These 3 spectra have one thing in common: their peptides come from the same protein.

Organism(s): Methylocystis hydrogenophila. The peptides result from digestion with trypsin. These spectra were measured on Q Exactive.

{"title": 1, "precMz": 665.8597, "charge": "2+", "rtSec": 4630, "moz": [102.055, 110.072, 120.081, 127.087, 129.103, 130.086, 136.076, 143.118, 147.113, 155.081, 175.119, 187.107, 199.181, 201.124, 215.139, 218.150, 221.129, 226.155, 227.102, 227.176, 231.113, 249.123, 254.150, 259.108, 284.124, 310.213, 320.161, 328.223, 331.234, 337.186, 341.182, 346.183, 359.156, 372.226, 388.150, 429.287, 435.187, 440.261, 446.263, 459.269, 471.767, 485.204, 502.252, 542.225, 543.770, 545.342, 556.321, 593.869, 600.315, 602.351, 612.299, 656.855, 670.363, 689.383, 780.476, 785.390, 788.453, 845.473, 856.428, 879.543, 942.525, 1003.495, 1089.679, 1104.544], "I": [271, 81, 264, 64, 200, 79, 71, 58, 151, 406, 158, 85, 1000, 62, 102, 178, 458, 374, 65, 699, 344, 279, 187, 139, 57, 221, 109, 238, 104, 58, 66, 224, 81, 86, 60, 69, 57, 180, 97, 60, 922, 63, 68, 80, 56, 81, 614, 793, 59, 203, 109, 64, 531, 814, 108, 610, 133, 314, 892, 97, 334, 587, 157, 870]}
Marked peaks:
- y1, 175.119
- y3, 346.183
- y4, 459.269
- y5, 556.321
- y6, 670.363
- y7, 785.390
- y8, 856.428
- y9, 1003.495
- y9++, 502.252
- y10, 1104.544
- b2, 227.176
- b3, 328.223
- y10-H2O++, 543.770
- y11-H2O++, 600.315
- b3-H2O, 310.213
- a2, 199.181
- p-H2O++, 656.855
- LT internal, 215.139
- TF-CO internal, 221.129
- TF-H2O internal, 231.113
- TF internal, 249.123
- TFA internal, 320.161
- TFAD internal, 435.187
- immonium F, 120.081
ID: LLTFADNPLGNR
Probability correct: 0.99
Also possible: -

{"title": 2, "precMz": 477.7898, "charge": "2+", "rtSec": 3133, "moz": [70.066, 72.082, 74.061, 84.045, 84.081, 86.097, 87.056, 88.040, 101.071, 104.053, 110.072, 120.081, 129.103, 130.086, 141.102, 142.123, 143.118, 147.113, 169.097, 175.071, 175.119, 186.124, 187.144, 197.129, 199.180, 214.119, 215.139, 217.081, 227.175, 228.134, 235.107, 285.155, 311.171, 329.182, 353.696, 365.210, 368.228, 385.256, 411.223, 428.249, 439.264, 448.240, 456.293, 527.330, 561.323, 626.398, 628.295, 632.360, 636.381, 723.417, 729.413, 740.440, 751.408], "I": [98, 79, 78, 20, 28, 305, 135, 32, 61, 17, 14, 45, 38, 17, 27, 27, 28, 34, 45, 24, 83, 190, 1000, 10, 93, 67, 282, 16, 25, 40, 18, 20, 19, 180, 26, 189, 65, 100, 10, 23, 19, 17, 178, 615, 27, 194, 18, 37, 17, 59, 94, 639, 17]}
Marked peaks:
- y1, 175.119
- y3, 385.256
- y4, 456.293
- y5, 527.330
- y6, 626.398
- y7, 740.440
- b2, 215.139
- b3, 329.182
- b4, 428.249
- y3-NH3, 368.228
- y4-NH3, 439.264
- y7-NH3, 723.417
- b2-H2O, 197.129
- b3-H2O, 311.171
- b4-NH3, 411.223
- a1, 74.061
- a2, 187.144
- AP-CO internal, 141.102
- AP internal, 169.097
- NV-CO internal, 186.124
- NV internal, 214.119
- LN internal, 228.134
- NVA internal, 285.155
- immonium P, 70.066
- immonium V, 72.082
- immonium L/I, 86.097
- immonium N, 87.056
ID: TLNVAAPLR
Probability correct: 0.99
Also possible: -

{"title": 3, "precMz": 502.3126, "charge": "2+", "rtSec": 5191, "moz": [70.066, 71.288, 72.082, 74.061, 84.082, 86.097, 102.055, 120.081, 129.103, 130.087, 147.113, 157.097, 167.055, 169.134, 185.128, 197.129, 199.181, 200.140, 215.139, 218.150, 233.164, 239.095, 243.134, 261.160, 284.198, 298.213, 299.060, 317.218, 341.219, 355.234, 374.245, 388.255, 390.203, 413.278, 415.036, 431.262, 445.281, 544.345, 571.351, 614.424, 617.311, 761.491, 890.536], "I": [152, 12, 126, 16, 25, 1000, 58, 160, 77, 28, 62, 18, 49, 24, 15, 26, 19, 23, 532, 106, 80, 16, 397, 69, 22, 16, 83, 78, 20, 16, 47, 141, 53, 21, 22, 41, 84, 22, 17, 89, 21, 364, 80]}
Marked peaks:
- y1, 147.113
- y2, 218.150
- y3, 317.218
- y4, 388.255
- y6, 614.424
- y7, 761.491
- y8, 890.536
- b2, 243.134
- b3, 390.203
- y1-H2O, 129.103
- y1-NH3, 130.087
- y2-H2O, 200.140
- a2, 215.139
- IA internal, 185.128
- FL-CO internal, 233.164
- FL internal, 261.160
- IAV internal, 284.198
- LIA internal, 298.213
- IAVA internal, 355.234
- FLI internal, 374.245
- FLIA internal, 445.281
- immonium V, 72.082
- immonium K-NH3, 84.082
- immonium L/I, 86.097
- immonium E, 102.055
- immonium F, 120.081
ID: LEFLIAVAK
Probability correct: 0.99
Also possible: -

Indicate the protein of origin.
LysR family transcriptional regulator (EHO51_01440, A0A3G8MB57, Methylocystis rosea).

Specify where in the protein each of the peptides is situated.
LEFLIAVAK (5-13), LLTFADNPLGNR (166-177), TLNVAAPLR (246-254).

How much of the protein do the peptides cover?
The peptides include 30 of the 299 residues of the protein (10%).